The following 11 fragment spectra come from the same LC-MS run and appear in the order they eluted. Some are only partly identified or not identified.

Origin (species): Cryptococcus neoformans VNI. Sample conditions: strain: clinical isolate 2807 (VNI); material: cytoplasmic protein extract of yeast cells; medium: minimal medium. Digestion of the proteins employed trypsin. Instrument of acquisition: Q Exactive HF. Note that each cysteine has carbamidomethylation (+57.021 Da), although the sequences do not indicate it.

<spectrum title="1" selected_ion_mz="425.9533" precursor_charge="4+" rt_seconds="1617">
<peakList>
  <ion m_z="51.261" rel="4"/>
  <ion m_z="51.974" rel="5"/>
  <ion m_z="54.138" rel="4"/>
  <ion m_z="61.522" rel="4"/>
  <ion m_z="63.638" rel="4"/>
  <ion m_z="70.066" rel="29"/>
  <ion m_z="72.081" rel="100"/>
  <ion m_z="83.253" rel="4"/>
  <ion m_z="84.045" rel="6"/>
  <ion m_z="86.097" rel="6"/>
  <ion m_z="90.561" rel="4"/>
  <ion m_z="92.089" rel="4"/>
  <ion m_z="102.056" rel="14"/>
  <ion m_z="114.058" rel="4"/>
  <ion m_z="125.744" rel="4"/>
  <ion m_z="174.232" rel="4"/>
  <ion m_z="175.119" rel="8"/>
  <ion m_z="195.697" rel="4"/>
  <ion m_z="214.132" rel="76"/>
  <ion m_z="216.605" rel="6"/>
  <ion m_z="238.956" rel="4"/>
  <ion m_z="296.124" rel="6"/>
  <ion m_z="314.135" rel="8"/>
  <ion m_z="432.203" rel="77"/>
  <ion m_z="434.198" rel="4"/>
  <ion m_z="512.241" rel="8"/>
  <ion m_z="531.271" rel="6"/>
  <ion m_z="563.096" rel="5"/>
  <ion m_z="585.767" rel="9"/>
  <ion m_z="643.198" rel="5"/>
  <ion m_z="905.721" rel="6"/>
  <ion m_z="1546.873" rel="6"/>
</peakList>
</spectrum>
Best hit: HGSHHSITPSEVPCR
P(correct): 0.60
Also possible: something else (confidence 0.40)
Ions assigned:
- 70.07: imm P
- 72.08: imm V
- 84.05: imm E-18
- 86.10: imm L/I
- 102.06: imm E
- 175.12: y1
- 216.61: y3^2+
- 296.12: int(PSE-18)
- 314.14: int(PSE)
- 432.20: y3
- 512.24: b10-18^2+
- 531.27: y4
- 585.77: b11^2+

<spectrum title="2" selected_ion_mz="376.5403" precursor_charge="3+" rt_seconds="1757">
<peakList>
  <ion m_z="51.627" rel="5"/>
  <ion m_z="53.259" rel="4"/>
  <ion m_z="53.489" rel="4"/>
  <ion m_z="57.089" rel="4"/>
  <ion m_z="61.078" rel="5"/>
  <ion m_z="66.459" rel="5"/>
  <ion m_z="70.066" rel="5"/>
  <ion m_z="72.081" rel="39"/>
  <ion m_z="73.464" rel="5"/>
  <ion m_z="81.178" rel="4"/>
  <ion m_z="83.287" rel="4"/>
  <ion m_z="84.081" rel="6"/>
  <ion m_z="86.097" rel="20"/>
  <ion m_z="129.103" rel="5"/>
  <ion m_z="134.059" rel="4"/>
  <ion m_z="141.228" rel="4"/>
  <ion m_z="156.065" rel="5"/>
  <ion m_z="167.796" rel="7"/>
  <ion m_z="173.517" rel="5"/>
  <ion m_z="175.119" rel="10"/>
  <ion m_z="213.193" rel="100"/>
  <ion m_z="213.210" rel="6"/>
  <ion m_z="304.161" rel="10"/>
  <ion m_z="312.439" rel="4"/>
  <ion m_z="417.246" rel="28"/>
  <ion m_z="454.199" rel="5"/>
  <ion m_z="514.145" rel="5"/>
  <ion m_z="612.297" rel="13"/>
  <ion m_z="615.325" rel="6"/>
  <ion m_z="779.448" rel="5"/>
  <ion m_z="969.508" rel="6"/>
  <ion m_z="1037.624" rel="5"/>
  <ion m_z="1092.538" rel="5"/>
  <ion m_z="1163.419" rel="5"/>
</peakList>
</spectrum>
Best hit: GPKAEEVLER
P(correct): 0.90
Also possible: nothing close
Cleavages seen: 4 of 9
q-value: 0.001
Organism: Cryptococcus neoformans
Residues the ladder does not order: G1-E6
Ions assigned:
- 70.07: imm P
- 72.08: imm V
- 84.08: imm K-17
- 86.10: imm L/I
- 175.12: y1
- 304.16: y2
- 417.25: y3
- 612.30: b6

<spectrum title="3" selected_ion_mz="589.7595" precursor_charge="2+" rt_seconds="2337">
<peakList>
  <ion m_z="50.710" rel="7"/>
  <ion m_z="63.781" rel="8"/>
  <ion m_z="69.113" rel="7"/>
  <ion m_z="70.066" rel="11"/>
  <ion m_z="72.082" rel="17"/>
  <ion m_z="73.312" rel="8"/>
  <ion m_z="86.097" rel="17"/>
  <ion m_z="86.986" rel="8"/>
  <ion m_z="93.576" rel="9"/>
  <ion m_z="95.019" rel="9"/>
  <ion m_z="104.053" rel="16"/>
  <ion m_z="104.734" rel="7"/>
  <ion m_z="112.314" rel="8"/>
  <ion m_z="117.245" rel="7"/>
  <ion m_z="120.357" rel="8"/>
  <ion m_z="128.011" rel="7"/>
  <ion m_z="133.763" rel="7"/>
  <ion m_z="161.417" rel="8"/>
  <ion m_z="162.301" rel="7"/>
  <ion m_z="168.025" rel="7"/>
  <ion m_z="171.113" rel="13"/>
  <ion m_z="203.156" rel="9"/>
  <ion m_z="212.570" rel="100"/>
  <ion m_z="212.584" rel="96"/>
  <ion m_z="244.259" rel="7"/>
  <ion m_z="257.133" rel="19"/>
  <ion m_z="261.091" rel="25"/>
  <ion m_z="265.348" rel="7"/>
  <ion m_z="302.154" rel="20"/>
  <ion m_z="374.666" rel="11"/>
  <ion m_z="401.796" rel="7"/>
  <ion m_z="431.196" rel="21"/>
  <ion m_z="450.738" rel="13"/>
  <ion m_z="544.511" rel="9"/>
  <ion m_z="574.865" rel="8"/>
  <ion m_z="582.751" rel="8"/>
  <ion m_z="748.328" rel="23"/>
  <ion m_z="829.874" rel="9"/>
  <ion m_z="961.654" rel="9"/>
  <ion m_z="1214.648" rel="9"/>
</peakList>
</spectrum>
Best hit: VAMEPGVCCR
P(correct): 0.90
Also possible: nothing close
Cleavages seen: 3 of 9
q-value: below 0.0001
Organism: Cryptococcus neoformans
Residues the ladder does not order: V1-A2, P5-R10
Ions assigned:
- 70.07: imm P
- 72.08: imm V
- 104.05: imm M
- 171.11: b2
- 302.15: b3
- 374.67: y6^2+
- 431.20: b4
- 748.33: y6

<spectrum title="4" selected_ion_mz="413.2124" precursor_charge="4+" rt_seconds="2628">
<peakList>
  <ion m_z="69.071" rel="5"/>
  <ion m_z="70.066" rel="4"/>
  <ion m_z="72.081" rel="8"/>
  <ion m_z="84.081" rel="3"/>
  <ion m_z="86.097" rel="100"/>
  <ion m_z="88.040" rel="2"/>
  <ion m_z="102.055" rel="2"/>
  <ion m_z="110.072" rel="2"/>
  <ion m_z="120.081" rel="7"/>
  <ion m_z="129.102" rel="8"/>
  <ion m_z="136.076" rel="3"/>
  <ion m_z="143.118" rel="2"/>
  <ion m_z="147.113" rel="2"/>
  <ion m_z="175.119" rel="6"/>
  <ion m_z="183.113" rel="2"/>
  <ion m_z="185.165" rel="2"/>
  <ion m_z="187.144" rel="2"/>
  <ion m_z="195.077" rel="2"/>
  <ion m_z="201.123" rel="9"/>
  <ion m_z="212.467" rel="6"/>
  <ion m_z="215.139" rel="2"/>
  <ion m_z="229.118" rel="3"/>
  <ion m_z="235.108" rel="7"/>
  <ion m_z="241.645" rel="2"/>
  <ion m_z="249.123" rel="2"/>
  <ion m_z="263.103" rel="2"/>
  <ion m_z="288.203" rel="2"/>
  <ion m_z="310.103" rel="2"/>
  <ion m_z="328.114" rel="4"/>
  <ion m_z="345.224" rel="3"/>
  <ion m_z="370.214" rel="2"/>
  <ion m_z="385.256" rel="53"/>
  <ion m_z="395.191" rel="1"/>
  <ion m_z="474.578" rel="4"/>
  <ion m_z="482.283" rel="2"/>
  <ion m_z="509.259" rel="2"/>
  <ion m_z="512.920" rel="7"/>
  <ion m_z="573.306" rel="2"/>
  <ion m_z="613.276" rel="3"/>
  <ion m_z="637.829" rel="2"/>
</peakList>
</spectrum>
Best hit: IDFEKYDKEHGIR
P(correct): 0.99
Also possible: nothing close
Cleavages seen: 10 of 12
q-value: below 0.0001
Organism: Cryptococcus neoformans
Residues the ladder does not order: Y6-D7, K8-E9
Ions assigned:
- 84.08: imm K-17
- 86.10: imm L/I
- 88.04: imm D
- 102.06: imm E
- 110.07: imm H
- 120.08: imm F
- 136.08: imm Y
- 175.12: y1
- 201.12: a2
- 229.12: b2
- 235.11: int(DF-28)
- 241.65: y4^2+
- 263.10: int(DF)
- 288.20: y2
- 345.22: y3
- 370.21: y6^2+
- 474.58: y11^3+
- 482.28: y4
- 509.26: y8^2+
- 512.92: y12^3+
- 573.31: y9^2+
- 637.83: y10^2+

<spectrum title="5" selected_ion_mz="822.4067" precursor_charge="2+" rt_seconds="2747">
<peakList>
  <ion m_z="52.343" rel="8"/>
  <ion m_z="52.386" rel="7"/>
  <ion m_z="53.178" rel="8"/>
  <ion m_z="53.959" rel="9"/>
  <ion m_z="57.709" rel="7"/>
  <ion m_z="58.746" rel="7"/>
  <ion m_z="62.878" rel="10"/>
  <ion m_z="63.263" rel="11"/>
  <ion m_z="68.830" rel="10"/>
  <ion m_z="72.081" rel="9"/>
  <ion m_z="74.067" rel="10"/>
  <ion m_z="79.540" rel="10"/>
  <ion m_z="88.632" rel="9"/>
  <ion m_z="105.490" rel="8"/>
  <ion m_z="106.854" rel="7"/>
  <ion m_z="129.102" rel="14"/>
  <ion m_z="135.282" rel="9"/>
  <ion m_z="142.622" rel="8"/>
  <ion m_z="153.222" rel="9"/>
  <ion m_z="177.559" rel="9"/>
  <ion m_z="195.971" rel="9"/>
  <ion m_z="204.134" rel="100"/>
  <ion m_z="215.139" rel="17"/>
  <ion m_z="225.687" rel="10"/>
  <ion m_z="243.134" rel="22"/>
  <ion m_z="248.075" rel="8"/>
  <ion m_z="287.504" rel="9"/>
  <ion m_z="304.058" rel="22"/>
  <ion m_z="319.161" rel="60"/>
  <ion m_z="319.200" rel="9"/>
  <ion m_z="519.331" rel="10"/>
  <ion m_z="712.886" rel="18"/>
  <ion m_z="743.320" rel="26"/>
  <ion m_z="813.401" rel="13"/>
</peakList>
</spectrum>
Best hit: EILGTAHSVGCTVDGK
P(correct): 0.60
Also possible: something else (confidence 0.40)
Ions assigned:
- 72.08: imm V
- 129.10: y1-18
- 204.13: y2
- 215.14: a2
- 243.13: b2
- 319.16: y3
- 813.40: prec-18^2+

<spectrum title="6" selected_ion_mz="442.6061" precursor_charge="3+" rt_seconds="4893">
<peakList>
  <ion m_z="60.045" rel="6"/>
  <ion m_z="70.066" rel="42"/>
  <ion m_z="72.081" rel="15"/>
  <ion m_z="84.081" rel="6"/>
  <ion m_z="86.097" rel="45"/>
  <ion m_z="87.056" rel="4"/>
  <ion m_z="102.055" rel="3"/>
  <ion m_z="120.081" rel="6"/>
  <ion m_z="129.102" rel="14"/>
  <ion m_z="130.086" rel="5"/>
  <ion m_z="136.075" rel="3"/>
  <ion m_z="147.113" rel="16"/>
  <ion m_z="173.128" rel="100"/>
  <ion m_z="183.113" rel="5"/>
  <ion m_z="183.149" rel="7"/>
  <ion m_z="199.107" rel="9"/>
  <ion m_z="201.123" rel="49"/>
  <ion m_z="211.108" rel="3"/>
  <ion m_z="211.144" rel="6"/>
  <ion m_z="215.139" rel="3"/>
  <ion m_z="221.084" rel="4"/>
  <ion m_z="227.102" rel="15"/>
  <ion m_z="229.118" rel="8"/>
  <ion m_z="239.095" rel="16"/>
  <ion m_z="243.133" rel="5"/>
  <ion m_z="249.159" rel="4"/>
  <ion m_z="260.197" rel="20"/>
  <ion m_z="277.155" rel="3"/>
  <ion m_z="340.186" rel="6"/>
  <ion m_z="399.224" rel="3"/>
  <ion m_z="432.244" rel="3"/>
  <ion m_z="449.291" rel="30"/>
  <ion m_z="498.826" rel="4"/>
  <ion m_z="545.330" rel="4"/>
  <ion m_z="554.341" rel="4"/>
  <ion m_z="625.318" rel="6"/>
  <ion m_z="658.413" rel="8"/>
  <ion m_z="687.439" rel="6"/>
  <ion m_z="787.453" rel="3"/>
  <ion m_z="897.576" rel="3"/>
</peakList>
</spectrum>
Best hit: SLEVPLGLKLEK
P(correct): 0.90
Also possible: nothing close
Cleavages seen: 5 of 11
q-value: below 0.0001
Organism: Cryptococcus neoformans
Residues the ladder does not order: S1-L2, P5-L6, G7-E11
Ions assigned:
- 60.05: a1
- 70.07: imm P
- 72.08: imm V
- 84.08: imm K-17
- 86.10: imm L/I
- 102.06: imm E
- 129.10: y1-18
- 130.09: y1-17
- 147.11: y1
- 173.13: a2
- 183.11: b2-18
- 183.15: int(PL-28)
- 201.12: b2
- 211.11: int(EV-18)
- 211.14: int(PL)
- 215.14: int(LE-28)
- 229.12: int(EV)
- 243.13: int(LE)
- 449.29: y8^2+
- 498.83: y9^2+
- 554.34: y10-18^2+
- 687.44: y6
- 897.58: y8

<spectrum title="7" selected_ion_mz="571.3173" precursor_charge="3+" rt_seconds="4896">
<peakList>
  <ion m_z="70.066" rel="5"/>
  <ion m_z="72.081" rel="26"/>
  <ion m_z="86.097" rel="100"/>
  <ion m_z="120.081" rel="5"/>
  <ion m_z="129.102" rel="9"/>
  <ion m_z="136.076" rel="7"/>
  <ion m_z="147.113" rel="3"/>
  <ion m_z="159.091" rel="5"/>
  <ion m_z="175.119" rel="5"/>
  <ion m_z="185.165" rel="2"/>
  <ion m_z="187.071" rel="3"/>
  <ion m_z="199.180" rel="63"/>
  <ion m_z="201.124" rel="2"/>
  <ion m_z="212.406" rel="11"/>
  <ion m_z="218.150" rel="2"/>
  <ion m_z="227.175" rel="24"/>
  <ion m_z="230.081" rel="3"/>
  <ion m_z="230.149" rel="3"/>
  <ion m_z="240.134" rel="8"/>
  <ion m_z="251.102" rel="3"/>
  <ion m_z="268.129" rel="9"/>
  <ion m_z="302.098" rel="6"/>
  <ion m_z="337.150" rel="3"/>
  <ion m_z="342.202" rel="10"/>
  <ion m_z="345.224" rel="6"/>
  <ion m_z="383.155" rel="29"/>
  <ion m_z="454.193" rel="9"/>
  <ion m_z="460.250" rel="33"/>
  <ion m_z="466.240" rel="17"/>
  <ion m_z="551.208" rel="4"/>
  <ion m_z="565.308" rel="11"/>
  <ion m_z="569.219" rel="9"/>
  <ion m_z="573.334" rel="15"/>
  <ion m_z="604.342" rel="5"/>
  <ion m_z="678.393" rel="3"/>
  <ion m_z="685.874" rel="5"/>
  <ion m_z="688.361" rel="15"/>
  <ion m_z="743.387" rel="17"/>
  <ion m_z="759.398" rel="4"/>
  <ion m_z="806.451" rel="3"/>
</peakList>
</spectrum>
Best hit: LLDYTATKGAIVGFSR
P(correct): 0.99
Also possible: nothing close
Cleavages seen: 8 of 15
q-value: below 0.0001
Organism: Cryptococcus neoformans
Residues the ladder does not order: T5-K8, G9-A10, G13-S15
Ions assigned:
- 72.08: imm V
- 86.10: imm L/I
- 120.08: imm F
- 136.08: imm Y
- 175.12: y1
- 199.18: a2
- 227.18: b2
- 230.15: int(TK)
- 342.20: b3
- 466.24: y4
- 565.31: y5
- 604.34: y12^2+
- 678.39: y6
- 685.87: y13^2+
- 743.39: y14^2+
- 806.45: y8

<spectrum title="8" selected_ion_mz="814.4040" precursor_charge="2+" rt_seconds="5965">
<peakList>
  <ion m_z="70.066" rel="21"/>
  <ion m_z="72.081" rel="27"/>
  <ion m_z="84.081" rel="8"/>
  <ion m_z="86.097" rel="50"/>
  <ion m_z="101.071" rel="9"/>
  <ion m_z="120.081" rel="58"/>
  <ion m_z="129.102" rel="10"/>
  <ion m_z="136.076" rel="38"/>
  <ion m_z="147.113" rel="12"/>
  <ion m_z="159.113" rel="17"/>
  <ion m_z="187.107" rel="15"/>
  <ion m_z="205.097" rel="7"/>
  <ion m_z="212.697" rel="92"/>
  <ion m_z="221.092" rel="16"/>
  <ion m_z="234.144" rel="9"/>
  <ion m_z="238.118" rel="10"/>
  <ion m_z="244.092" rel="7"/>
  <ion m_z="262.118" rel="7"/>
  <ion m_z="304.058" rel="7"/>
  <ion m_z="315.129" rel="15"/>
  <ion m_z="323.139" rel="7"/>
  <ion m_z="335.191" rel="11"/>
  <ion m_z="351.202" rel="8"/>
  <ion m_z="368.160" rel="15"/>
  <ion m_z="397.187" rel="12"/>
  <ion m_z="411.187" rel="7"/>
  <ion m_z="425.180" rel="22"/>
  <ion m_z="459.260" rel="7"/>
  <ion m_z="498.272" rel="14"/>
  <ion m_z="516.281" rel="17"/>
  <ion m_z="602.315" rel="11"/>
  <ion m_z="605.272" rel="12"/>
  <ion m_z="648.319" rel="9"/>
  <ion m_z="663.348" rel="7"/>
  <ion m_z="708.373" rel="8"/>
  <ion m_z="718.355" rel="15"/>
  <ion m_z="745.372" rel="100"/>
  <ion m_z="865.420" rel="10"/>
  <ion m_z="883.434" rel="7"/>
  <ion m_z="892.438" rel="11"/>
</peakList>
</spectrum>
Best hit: YGFGPTLFPPTDTSK
P(correct): 0.99
Also possible: nothing close
Cleavages seen: 9 of 14
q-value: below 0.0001
Organism: Cryptococcus neoformans
Residues the ladder does not order: Y1-G2, P5-L7, P10-D12
Ions assigned:
- 70.07: imm P
- 84.08: imm K-17
- 86.10: imm L/I
- 120.08: imm F
- 129.10: y1-18
- 136.08: imm Y
- 147.11: y1
- 205.10: int(GF)
- 221.09: b2
- 234.14: y2
- 262.12: int(GFG)
- 335.19: y3
- 368.16: b3
- 397.19: a4
- 411.19: int(PPTD)
- 425.18: b4
- 459.26: int(PTLF)
- 602.32: y11^2+
- 605.27: b6-18
- 648.32: y6
- 718.36: b7-18
- 745.37: y7
- 865.42: b8-18
- 883.43: b8
- 892.44: y8

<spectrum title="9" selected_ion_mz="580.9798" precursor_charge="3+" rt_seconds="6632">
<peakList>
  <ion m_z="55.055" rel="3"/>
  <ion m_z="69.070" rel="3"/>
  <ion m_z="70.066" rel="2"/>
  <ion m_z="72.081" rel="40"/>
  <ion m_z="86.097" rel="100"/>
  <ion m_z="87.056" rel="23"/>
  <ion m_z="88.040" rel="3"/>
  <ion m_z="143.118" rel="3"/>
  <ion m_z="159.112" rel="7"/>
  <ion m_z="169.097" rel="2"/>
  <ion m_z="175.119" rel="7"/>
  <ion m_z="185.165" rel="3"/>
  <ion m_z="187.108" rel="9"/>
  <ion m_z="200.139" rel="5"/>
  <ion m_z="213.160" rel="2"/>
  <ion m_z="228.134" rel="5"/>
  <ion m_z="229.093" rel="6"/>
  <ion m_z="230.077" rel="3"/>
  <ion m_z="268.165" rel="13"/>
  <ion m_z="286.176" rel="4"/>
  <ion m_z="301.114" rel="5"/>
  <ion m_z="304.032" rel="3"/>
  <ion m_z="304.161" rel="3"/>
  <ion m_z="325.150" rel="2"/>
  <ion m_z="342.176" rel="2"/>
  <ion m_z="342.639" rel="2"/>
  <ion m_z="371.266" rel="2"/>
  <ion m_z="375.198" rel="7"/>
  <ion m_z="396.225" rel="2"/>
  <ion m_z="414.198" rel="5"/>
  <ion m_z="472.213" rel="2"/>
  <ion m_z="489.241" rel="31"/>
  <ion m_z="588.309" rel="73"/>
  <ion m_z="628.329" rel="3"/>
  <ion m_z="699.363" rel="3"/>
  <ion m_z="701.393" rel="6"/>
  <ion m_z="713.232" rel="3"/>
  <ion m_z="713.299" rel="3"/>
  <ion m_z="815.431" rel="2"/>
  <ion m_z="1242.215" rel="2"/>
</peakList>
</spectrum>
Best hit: VSVLNDALNNIVNAER
P(correct): 0.99
Also possible: nothing close
Cleavages seen: 11 of 15
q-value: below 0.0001
Organism: Cryptococcus neoformans
Residues the ladder does not order: V1-S2, L4-D6, L8-N9
Ions assigned:
- 72.08: imm V
- 86.10: imm L/I
- 87.06: imm N
- 88.04: imm D
- 159.11: a2
- 169.10: b2-18
- 175.12: y1
- 185.17: int(VL-28)
- 187.11: b2
- 200.14: int(LN-28)
- 213.16: int(VL)
- 228.13: int(LN)
- 229.09: int(NN)
- 230.08: int(ND)
- 268.17: b3-18
- 286.18: b3
- 301.11: int(NDA)
- 304.16: y2
- 342.18: int(LNN)
- 375.20: y3
- 414.20: int(LNDA)
- 472.21: y4-17
- 489.24: y4
- 588.31: y5
- 628.33: b6
- 699.36: b7
- 701.39: y6
- 815.43: y7

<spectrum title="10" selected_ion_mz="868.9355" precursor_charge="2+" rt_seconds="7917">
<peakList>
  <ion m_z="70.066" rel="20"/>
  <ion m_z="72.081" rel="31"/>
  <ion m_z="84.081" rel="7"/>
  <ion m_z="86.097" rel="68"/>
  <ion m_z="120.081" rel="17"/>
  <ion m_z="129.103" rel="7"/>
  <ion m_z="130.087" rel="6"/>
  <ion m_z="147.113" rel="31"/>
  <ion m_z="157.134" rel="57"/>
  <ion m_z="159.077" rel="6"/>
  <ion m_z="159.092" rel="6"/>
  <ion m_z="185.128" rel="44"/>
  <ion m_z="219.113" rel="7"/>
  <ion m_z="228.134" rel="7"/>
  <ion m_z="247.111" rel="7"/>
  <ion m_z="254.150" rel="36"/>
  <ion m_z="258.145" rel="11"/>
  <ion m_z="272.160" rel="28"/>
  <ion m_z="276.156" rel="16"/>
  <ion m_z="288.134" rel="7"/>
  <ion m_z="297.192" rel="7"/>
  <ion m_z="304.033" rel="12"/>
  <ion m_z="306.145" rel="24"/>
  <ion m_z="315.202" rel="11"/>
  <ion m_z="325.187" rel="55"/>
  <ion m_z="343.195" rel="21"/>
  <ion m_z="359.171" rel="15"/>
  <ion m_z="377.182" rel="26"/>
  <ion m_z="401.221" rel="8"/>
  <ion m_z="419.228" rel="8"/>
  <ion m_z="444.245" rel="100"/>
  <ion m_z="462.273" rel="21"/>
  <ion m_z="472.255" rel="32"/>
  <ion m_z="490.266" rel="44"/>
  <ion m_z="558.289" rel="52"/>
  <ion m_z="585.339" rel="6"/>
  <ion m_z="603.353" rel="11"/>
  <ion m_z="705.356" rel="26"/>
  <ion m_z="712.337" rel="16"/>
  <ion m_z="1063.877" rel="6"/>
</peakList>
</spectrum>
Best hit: ALSAFLNEWFNPAEK
P(correct): 0.99
Also possible: nothing close
Cleavages seen: 10 of 14
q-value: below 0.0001
Organism: Cryptococcus neoformans
Residues the ladder does not order: A1-L2, N7-W9, P12-A13
Ions assigned:
- 70.07: imm P
- 84.08: imm K-17
- 86.10: imm L/I
- 120.08: imm F
- 129.10: y1-18
- 130.09: y1-17
- 147.11: y1
- 157.13: a2
- 159.08: int(SA)
- 159.09: imm W
- 185.13: b2
- 219.11: int(AF)
- 228.13: int(LN)
- 254.15: b3-18
- 258.15: y2-18
- 272.16: b3
- 276.16: y2
- 288.13: int(SAF-18)
- 306.15: int(SAF)
- 315.20: a4
- 325.19: b4-18
- 343.20: b4
- 359.17: int(FNP)
- 419.23: int(LSAF)
- 444.25: y4
- 462.27: a5
- 472.26: b5-18
- 490.27: b5
- 558.29: y5
- 585.34: b6-18
- 603.35: b6
- 705.36: y6

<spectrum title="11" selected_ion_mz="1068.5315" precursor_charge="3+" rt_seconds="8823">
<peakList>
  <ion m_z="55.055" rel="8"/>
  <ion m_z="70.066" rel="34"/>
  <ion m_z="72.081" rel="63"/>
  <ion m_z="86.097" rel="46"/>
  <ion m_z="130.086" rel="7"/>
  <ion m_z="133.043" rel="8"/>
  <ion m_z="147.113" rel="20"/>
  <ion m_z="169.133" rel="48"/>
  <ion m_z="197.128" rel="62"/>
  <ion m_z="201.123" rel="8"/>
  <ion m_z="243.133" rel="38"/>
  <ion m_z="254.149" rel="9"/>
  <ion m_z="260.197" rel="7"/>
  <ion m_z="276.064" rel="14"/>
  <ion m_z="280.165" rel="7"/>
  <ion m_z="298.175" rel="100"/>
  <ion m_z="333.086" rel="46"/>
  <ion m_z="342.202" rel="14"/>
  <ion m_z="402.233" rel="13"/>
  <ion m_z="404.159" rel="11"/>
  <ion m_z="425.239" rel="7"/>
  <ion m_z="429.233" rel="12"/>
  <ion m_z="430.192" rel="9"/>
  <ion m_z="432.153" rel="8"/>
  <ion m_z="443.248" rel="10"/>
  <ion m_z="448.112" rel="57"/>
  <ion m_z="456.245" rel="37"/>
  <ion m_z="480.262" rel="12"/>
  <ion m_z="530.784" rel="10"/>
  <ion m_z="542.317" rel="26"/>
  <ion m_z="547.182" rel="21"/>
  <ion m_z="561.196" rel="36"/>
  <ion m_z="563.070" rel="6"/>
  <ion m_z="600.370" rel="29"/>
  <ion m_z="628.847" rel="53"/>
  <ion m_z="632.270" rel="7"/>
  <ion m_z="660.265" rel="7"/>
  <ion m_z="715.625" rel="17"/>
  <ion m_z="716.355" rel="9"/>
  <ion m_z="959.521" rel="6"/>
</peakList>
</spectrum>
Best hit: LEVNPYSGDLSILDCGDVPVTPFDPATAIK
P(correct): 0.90
Also possible: nothing close
Cleavages seen: 10 of 29
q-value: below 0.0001
Organism: Cryptococcus neoformans
Residues the ladder does not order: L1-E2, P5-Y6, S7-V18, P19-V20, P22-D24, P25-A28
Ions assigned:
- 70.07: imm P
- 72.08: imm V
- 86.10: imm L/I
- 130.09: y1-17
- 133.04: imm C(cam)
- 147.11: y1
- 169.13: int(VP-28)
- 197.13: int(VP)
- 201.12: int(LS)
- 243.13: b2
- 260.20: y2
- 276.06: int(DC)
- 280.17: int(PVT-18)
- 298.18: int(PVT)
- 333.09: int(DCG)
- 342.20: b3
- 429.23: int(DLSI)
- 432.15: int(CGDV)
- 448.11: int(DCGD)
- 456.25: b4
- 480.26: y9^2+
- 530.78: y10^2+
- 600.37: y6
- 628.85: y12^2+
- 716.36: b6
- 959.52: y9